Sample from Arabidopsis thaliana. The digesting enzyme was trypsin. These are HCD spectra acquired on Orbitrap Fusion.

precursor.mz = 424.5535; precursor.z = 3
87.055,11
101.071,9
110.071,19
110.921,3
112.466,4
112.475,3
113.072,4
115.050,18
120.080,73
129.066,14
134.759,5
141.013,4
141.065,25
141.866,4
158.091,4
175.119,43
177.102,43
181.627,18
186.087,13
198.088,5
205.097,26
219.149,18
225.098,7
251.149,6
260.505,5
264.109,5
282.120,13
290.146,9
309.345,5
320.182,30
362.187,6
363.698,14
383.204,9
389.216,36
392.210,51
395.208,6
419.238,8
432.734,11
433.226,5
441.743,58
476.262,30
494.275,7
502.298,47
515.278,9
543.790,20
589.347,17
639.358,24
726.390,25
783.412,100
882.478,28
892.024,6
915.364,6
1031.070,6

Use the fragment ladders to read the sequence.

The precursor's neutral mass is 1270.639 Da, given m/z 424.5535 and charge 3+.

Take water plus a proton (19.018) as the start and read the y series from the C-terminus:
y1 175.119: +156.101 = R
y2 290.146: +115.027 = D
y3 389.216: +99.070 = V
y4 502.298: +113.082 = L/I
y5 639.358: +137.060 = H
y6 726.390: +87.032 = S
y7 783.412: +57.022 = G
y8 882.478: +99.066 = V
MH+ - last y ion: 389.17 = a gap, not read here

The b series goes from the N-terminus, and its starting value is a proton (1.007):
b? 115.050: +114.043 = a gap consistent with N, or G + G
b? 186.087: +71.037 = A

b 186.087 plus y 882.478 differs from the neutral mass plus two protons by 204.09 = a gap that could be F + G

From these steps alone: <114.043>A<204.09>VGSHLVDR. I and L are not distinguished.

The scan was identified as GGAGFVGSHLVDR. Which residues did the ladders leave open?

- GG: calculated 114.043, observed 114.043
- GF: calculated 204.090, observed 204.09
The whole peptide comes to 1270.642 Da, against 1270.639 measured.

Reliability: almost certain
Annotation: 783.412 [y7] | 120.080 [imm(F)] | 441.743 [y8++] | 392.210 [y7++] | 502.298 [y4] | 175.119 [y1] | 177.102 [internal GF-CO] | 389.216 [y3] | 320.182 [y5++] | 882.478 [y8] | 205.097 [internal GF] | 726.390 [y6] | 639.358 [y5] | 543.790 [y10++] | 110.071 [imm(H)] | 115.050 [b2] | 129.066 [internal GA] | 363.698 [y6++] | 186.087 [b3] | 282.120 [internal GSH] | 87.055 [a2] | 432.734 [y8-H2O++] | 515.278 [y9++] | 101.071 [internal GA-CO] | 383.204 [y7-H2O++] | 290.146 [y2] | 225.098 [b4-H2O] | 251.149 [internal HL] | 264.109 [internal GSH-H2O] | 158.091 [a3]